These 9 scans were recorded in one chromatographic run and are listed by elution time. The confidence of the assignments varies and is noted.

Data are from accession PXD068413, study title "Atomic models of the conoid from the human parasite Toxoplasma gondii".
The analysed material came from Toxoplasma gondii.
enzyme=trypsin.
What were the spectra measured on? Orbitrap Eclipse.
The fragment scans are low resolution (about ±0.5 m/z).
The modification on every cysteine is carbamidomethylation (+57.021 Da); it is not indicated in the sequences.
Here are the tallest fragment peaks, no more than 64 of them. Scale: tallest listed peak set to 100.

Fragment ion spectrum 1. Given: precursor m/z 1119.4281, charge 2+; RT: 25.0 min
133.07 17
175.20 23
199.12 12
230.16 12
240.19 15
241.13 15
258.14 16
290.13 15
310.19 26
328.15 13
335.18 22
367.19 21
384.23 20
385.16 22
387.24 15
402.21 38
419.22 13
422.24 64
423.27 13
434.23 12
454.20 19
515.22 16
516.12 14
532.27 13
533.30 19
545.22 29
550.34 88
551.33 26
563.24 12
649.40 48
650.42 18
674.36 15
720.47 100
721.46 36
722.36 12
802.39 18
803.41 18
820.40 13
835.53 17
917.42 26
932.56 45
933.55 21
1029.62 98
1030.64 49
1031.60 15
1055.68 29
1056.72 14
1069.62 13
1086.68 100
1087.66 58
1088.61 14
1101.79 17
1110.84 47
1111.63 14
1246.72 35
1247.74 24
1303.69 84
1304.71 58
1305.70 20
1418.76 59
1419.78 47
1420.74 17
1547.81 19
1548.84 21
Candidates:
1. QESGCEEN(+0.98)GCGPPDAVQSCR | very high
Molecular formula: C84H132N28O38S3; Mass error: -0.1 ppm; Source protein: Micronemal protein 6 (MIC6, Q9XYH7); Protein's organism: Toxoplasma gondii; Stretches of unproven order: S3-G4, C5-E6
Labelled peaks:
y6 720.47
y10 1086.68
y9 1029.62
y4 550.34
y12 1303.69
y3 422.24
y13 1418.76
y10 isotope 1087.66
y12 isotope 1304.71
y9 isotope 1030.64
y5 649.40
parent-H2O^2+ 1110.84
y13 isotope 1419.78
y8 932.56
b4 402.21
y6 isotope 721.46
y11 1246.72
y19^2+ 1055.68
b5-NH3 545.22
y4 isotope 551.33
b8-H2O 917.42
y11 isotope 1247.74
y1 175.20
b4-NH3 385.16
y2 335.18
y8 isotope 933.55
y14 isotope 1548.84
b4-H2O 384.23
y14 1547.81
y4-NH3 533.30
b7-NH3 803.41
b7-H2O 802.39
y5 isotope 650.42
y7 835.53
b2 258.14
b2-NH3 241.13
b6-NH3 674.36
b2-H2O 240.19
y10-NH3 1069.62
b3-NH3 328.15
y3 isotope 423.27
b7 820.40
y4-H2O 532.27
a2 230.16

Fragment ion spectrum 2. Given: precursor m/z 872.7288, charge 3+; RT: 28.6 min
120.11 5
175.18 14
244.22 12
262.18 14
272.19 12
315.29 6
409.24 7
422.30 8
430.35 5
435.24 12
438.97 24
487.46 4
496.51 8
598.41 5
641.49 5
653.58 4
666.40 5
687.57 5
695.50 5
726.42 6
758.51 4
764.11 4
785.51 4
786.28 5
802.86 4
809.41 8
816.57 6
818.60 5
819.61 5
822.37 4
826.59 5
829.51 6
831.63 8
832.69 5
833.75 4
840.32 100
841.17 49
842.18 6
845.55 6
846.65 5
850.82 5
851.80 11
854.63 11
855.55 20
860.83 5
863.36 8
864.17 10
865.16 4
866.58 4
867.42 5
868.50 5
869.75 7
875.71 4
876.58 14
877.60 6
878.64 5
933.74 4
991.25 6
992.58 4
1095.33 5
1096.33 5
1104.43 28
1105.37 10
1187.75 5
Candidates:
1. FNM(+15.99)PEDKPNHSDGGTGVEASVDAPK at M+1 | very high
Molecular formula: C109H167N31O42S; Source protein: Transmembrane protein (TGME49_245610, S8G007); Protein's organism: Toxoplasma gondii; Stretches of unproven order: F1-N2, P4-D6, P8-N9, S11-D12, G13-T15, G16-V17, E18-V21, P24-K25
Labelled peaks:
y22^2+ 1104.43
b2 262.18
y2 244.22
y18^2+ 869.75
b3 409.24
y3 315.29
y8 816.57
y13 1187.75
y15^2+ 695.50
y4 430.35
y6-H2O 598.41
y19^2+ 933.74
y16^2+ 764.11
b15^2+ 822.37

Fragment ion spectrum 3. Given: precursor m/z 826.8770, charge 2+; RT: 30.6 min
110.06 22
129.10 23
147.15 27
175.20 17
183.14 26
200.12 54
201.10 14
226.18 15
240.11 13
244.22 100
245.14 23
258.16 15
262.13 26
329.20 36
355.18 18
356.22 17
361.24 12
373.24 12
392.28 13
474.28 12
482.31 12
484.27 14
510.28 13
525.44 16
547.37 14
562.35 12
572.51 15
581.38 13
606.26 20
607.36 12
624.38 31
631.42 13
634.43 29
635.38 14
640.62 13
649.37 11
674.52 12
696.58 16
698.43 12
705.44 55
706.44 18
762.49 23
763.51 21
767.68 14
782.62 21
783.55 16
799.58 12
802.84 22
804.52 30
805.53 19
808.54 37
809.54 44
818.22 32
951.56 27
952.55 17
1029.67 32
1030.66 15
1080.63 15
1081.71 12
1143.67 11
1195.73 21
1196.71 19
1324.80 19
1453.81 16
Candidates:
1. AQEQDEFVASTSDPK at M+1 | very high
Molecular formula: C69H106N18O29; Source protein: Uncharacterized protein (TGME49_253570, S8GIY6); Protein's organism: Toxoplasma gondii; Stretches of unproven order: A1-Q2, T11-D13
Labelled peaks:
y2 244.22
y7 705.44
b2 200.12
b3 329.20
y8 804.52
y6 634.43
y9 951.56
y1 147.15
b2-NH3 183.14
y1-H2O 129.10
y11 1195.73
y11 isotope 1196.71
y8 isotope 805.53
y7 isotope 706.44
y9 isotope 952.55
y10 1080.63
y2-H2O 226.18
y6 isotope 635.38
y5 547.37
y10 isotope 1081.71

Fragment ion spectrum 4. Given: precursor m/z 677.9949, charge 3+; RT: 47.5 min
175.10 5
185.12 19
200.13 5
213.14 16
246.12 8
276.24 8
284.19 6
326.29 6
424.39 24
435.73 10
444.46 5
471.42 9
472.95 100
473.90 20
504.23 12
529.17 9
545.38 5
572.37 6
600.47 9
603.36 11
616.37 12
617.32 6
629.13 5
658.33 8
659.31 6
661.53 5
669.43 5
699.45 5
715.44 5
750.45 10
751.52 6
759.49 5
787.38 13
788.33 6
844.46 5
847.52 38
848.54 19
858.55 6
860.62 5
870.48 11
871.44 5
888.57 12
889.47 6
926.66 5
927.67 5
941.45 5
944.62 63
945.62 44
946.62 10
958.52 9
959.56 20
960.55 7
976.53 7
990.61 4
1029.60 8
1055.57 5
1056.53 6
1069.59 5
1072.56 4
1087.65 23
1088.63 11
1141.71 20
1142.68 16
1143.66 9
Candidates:
1. KGEDVEETAQPPFVEEAR at M+1 | very high
Molecular formula: C87H135N23O33; Source protein: Uncharacterized protein (TGME49_234270, S8GEH3); Protein's organism: Toxoplasma gondii; Stretches of unproven order: K1-E6
Labelled peaks:
y8^2+ 472.95
y8 944.62
y8 isotope 945.62
y7 847.52
y7^2+ 424.39
b10 1087.65
b9 959.56
y7 isotope 848.54
b7 787.38
b8 888.57
y4 504.23
y5 603.36
b8-H2O 870.48
b10 isotope 1088.63
y6 750.45
b9-H2O^2+ 471.42
b6 658.33
y2 246.12
b9 isotope 960.55
y6 isotope 751.52
b8 isotope 889.47
y10^2+ 572.37
b7 isotope 788.33
b9-H2O 941.45
b10-H2O 1069.59
y9-NH3 1055.57
y1 175.10
y9 1072.56

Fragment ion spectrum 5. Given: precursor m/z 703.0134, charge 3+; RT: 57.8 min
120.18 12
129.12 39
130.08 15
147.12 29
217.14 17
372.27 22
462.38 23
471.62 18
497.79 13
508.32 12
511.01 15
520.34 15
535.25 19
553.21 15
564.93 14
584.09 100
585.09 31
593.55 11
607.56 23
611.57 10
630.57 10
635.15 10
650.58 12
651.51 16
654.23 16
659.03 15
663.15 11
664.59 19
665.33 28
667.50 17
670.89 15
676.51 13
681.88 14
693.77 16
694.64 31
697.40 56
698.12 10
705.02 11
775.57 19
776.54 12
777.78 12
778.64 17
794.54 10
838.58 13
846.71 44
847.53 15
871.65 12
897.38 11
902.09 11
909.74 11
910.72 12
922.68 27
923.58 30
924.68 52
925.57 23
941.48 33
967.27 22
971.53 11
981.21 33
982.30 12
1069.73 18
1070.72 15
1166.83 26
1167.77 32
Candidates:
1. N(+0.98)GDKHDDGTPFFVRPYIK | high
Molecular formula: C96H139N25O29; Mass error: +0.6 ppm; Source protein: Doublecortin domain-containing protein (TGME49_256030, A0A125YHL5); Protein's organism: Toxoplasma gondii; Stretches of unproven order: N1-D3, G8-T9, P15-Y16
Labelled peaks:
y9^2+ 584.09
parent-H2O^3+ 697.40
b16^2+ 924.68
y14^2+ 846.71
y1-H2O 129.12
b17^2+ 981.21
b9 941.48
y1 147.12
y7 922.68
y9 1166.83
y6 775.57
b9^2+ 471.62
y8 1069.73
y8 isotope 1070.72
b10-H2O^2+ 511.01
b5 553.21
y5 676.51
y15^2+ 910.72
immonium F 120.18
y6 isotope 776.54
y11^2+ 663.15
b11^2+ 593.55
b14^2+ 794.54

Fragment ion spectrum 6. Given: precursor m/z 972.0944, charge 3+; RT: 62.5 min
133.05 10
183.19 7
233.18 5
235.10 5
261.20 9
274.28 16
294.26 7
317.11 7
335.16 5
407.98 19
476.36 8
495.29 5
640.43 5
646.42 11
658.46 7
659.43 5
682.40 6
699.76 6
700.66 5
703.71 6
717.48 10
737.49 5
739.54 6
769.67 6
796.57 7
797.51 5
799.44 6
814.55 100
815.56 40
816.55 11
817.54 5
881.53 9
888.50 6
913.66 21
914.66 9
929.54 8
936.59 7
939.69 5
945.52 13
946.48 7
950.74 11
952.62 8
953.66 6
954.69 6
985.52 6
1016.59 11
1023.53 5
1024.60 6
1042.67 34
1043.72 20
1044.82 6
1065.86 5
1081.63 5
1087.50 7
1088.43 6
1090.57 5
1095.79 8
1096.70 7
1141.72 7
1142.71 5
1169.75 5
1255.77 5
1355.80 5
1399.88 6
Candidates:
1. SSCPYGM(+15.99)GEGGEGTQGSNVEVPAGLSDVR at M+1 | high
Molecular formula: C117H185N35O48S2; Source protein: Holocytochrome c-type synthase (TGME49_314042, A0A125YX38); Protein's organism: Toxoplasma gondii; Stretches of unproven order: S1-C3, P4-M7, G8-E9, G10-Q15, G16-S17, G24-L25, S26-D27, V28-R29
Labelled peaks:
y8 814.55
y8 isotope 815.56
y10 1042.67
y9 913.66
y10 isotope 1043.72
y8^2+ 407.98
y2 274.28
y6 646.42
y7 717.48
y9 isotope 914.66
y4 476.36
y8-H2O 796.57
y11 1141.72
b3-H2O 317.11
y14 1399.88
b9 985.52
b7 799.44
b3 335.16
y11 isotope 1142.71
y12 1255.77

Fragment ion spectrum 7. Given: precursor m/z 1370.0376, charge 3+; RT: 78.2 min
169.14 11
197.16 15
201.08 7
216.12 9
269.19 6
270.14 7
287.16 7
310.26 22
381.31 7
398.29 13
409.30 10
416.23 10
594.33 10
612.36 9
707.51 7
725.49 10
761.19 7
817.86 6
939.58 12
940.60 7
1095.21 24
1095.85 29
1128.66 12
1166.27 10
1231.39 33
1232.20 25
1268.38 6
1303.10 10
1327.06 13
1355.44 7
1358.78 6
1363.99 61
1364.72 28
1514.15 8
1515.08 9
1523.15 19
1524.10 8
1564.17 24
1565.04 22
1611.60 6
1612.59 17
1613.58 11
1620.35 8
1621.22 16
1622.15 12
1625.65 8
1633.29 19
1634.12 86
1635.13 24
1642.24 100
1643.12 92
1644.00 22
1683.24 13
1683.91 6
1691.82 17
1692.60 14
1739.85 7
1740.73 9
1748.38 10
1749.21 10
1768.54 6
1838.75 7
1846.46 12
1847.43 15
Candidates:
1. EASQPVLVPAAPSAFYTSGN(+0.98)TGGNRLPGLSARPPAGQQWR at M+1 | very low
2. EASQPVLVPAAPSAFYTSGNTGGNRLPGLSARPPAGQ(+0.98)QWR at M+1 | very low
3. EASQPVLVPAAPSAFYTSGNTGGNRLPGLSARPPAGQQ(+0.98)WR at M+1 | very low
4. EASQPVLVPAAPSAFYTSGNTGGN(+0.98)RLPGLSARPPAGQQWR at M+1 | very low
Source protein: Uncharacterized protein (TGME49_320030, A0A125YRH1); Protein's organism: Toxoplasma gondii
Labelled peaks for the first candidate:
y32^2+ 1642.24
y15 1634.12
parent-H2O^3+ 1363.99
y24-H2O^2+ or y36^3+ 1231.39
y9 1095.85
y15 isotope 1635.13
y29^2+ 1523.15
y33^2+ 1691.82
y39^3+ 1327.06
b4-H2O 398.29
y33-H2O^2+ 1683.24
y36^2+ 1846.46
y33^3+ 1128.66
y8 939.58
b7 725.49
b4 416.23
y34^2+ 1748.38
y34^3+ 1166.27
b6-H2O 594.33
b6 612.36
y29-H2O^2+ 1514.15
y34-H2O^2+ 1739.85
b3-H2O 270.14
b2 201.08
y14^2+ 761.19
y8 isotope 940.60
y15^2+ 817.86

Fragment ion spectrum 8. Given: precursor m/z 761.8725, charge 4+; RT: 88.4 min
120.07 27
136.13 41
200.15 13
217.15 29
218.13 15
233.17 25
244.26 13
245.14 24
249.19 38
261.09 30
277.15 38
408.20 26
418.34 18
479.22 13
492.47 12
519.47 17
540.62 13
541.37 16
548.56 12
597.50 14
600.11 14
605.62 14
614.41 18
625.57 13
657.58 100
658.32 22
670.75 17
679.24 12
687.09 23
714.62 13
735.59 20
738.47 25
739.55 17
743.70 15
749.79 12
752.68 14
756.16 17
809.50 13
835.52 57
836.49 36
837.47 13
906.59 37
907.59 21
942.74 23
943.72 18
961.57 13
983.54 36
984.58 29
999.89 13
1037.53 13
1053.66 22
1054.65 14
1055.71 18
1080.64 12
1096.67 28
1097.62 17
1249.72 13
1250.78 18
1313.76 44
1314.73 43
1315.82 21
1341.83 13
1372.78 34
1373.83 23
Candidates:
1. LYLPVHEQNYDPFIPYM(+15.99)APYVEEAK at M+2 | high
Molecular formula: C144H204N30O41S; Source protein: Ubiquinol-cytochrome c reductase (TGME49_288750, A0A125YYJ5); Protein's organism: Toxoplasma gondii; Stretches of unproven order: L1-Y2, L3-D11, F13-I14, P15-Y16, Y20-K25
Labelled peaks:
y11^2+ 657.58
y7 835.52
y11 1313.76
y11 isotope 1314.73
immonium Y 136.13
b2 277.15
a2 249.19
y8 906.59
y7 isotope 836.49
b11 1372.78
immonium F 120.07
y6 738.47
b11^2+ 687.09
b11 isotope 1373.83
y9 1053.66
y8 isotope 907.59
b12^2+ 735.59
y9 isotope 1054.65

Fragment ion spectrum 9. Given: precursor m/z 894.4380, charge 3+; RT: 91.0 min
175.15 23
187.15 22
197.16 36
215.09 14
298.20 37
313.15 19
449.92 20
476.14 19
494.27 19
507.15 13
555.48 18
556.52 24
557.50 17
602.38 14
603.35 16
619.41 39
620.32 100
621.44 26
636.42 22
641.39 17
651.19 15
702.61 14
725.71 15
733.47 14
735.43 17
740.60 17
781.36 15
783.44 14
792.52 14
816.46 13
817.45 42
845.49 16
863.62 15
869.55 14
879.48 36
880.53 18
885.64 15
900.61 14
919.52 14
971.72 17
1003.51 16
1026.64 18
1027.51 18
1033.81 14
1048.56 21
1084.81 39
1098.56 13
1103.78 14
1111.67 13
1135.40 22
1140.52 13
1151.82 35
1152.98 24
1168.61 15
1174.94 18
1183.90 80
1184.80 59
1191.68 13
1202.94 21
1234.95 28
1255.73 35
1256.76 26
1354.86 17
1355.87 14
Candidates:
1. LTTPTYGDLN(+0.98)HLVSAAM(+15.99)SGVTCSLR | high
Molecular formula: C113H185N31O40S2; Mass error: +3.2 ppm; Stretches of unproven order: L1-T2, Y6-L12, T21-L24
Labelled peaks:
y22^2+ 1183.90
y20^2+ 1084.81
y12-H2O^2+ or y5-NH3 619.41
b3-H2O 298.20
y8 879.48
b2-H2O 197.16
y12 1255.73
y12 isotope 1256.76
y1 175.15
y5 636.42
a2 187.15
y21^2+ 1135.40
y9 1026.64
y8 isotope 880.53
y13 1354.86
y6 735.43
y11 1168.61
y13 isotope 1355.87
y7 792.52
b2 215.09